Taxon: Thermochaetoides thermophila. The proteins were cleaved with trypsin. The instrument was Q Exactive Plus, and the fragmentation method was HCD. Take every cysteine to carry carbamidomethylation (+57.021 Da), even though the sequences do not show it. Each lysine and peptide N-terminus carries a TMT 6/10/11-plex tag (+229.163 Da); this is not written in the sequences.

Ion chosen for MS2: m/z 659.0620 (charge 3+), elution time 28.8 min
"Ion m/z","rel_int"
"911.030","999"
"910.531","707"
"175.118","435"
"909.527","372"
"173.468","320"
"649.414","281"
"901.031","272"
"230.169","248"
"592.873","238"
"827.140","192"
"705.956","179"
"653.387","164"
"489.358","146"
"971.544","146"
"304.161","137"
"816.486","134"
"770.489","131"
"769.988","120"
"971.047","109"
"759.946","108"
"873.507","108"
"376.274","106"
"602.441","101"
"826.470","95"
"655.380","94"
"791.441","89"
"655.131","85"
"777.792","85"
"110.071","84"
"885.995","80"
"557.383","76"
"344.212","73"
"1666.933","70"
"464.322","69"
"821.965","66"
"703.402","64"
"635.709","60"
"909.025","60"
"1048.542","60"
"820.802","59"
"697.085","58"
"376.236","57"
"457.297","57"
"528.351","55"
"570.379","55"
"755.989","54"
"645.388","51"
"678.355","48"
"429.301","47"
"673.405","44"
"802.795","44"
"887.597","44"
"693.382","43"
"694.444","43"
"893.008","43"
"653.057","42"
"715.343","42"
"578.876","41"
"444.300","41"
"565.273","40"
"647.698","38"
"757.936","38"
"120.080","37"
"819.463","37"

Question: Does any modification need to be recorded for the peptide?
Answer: None to report.

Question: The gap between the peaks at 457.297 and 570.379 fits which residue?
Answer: The peaks are 113.082 apart, matching leucine or isoleucine (L/I) with residue mass 113.084.

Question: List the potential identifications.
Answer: NLLKQELIQFDR, firm

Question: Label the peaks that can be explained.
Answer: 120.080 -> imm(F), 175.118 -> y1, 230.169 -> cleaved tag, 344.212 -> b1, 429.301 -> a2, 457.297 -> b2, 464.322 -> b4++, 528.351 -> b5++, 565.273 -> y4, 570.379 -> b3, 592.873 -> b6++, 649.414 -> b7++, 653.057 -> p-H2O+++, 653.387 -> p-NH3+++, 678.355 -> y5, 703.402 -> y9++, 705.956 -> b8++, 759.946 -> y10++, 769.988 -> b9++, 770.489 -> b9++ isotope, 791.441 -> y6, 816.486 -> y11++, 901.031 -> b11++, 1048.542 -> y8

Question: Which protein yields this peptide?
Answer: 40S ribosomal protein S16-like protein (CTHT_0054540, G0SBR7, Chaetomium thermophilum), residues 103 to 114.